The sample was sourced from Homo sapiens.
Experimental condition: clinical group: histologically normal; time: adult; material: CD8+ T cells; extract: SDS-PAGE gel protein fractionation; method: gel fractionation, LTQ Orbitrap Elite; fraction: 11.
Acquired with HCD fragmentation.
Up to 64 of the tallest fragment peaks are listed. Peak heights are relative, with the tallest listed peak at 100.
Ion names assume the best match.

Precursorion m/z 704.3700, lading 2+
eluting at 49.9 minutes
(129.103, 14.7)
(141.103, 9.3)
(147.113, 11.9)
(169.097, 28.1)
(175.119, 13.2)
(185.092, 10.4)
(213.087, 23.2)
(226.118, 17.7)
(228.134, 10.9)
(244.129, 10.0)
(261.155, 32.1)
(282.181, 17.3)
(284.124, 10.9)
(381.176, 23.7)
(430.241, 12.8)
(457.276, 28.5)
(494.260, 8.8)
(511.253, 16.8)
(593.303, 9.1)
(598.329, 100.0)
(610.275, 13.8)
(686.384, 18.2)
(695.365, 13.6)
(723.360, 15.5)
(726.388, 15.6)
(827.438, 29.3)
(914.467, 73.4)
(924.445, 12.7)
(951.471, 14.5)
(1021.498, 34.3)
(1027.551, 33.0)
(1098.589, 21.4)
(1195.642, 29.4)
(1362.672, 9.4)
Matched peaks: 598.33: y_6+; 914.47: y_9+; 1027.55: y_10+; 1195.64: y_12+; 827.44: y_8+; 169.10: int PA; 381.18: b_4+; 213.09: b_2+; 1098.59: y_11+; 226.12: int QP; 282.18: int PAL; 726.39: y_7+; 695.37: prec-H2O++; 175.12: y_1+; 430.24: y_4+; 284.12: int DPA; 185.09: a_2+; 141.10: int PA-CO; 494.26: b_5+
Putative peptide: PDPALSTQPAPASR
Confidence: 90%
Monoisotopic mass: 1406.7154 Da
Explained intensity: 66%
Bond coverage: 9 of 13
Source protein: Pro-interleukin-16 (IL16, Q14005)
Measured neutral mass: 1406.725 Da
Order taken from the database: P1-D2, P9-A10, P11-S13